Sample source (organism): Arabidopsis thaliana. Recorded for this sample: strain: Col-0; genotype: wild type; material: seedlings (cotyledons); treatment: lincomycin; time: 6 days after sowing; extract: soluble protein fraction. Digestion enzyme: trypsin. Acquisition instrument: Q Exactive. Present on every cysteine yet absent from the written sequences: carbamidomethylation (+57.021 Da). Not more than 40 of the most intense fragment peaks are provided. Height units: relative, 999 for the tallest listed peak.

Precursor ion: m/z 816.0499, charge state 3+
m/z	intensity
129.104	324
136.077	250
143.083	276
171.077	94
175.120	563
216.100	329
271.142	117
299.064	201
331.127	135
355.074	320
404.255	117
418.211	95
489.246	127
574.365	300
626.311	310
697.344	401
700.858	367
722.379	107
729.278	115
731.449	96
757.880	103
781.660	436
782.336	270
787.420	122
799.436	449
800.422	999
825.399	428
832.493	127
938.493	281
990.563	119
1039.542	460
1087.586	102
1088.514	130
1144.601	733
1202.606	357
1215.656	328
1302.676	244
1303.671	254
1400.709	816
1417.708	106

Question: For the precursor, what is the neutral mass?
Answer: The value is 2445.128 Da, the product of (m/z − 1.00728) and 3.

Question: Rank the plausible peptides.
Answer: AAQSGSDSDLNPTYTIQAHAQDR, confident

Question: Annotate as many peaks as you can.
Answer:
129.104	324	n/a
136.077	250	Y immonium
143.083	276	b2
171.077	94	n/a
175.120	563	y1
216.100	329	internal-QS
271.142	117	b3
299.064	201	n/a
331.127	135	n/a
355.074	320	n/a
404.255	117	n/a
418.211	95	y3
489.246	127	y4
574.365	300	n/a
626.311	310	y5
697.344	401	y6
700.858	367	y12^2+
722.379	107	n/a
729.278	115	n/a
731.449	96	n/a
757.880	103	y13^2+
781.660	436	n/a
782.336	270	n/a
787.420	122	n/a
799.436	449	n/a
800.422	999	n/a
825.399	428	y7
832.493	127	n/a
938.493	281	y8
990.563	119	n/a
1039.542	460	y9
1087.586	102	n/a
1088.514	130	y20^2+
1144.601	733	n/a
1202.606	357	y10
1215.656	328	n/a
1302.676	244	n/a
1303.671	254	y11
1400.709	816	y12
1417.708	106	n/a

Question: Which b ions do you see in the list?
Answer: b2 and b3.

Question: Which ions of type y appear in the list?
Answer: y1, y3, y4, y5, y6, y7, y8, y9, y10, y11, y12, y13 and y20.

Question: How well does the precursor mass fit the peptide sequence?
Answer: theoretical_mz=816.0458; error=+5.0 ppm.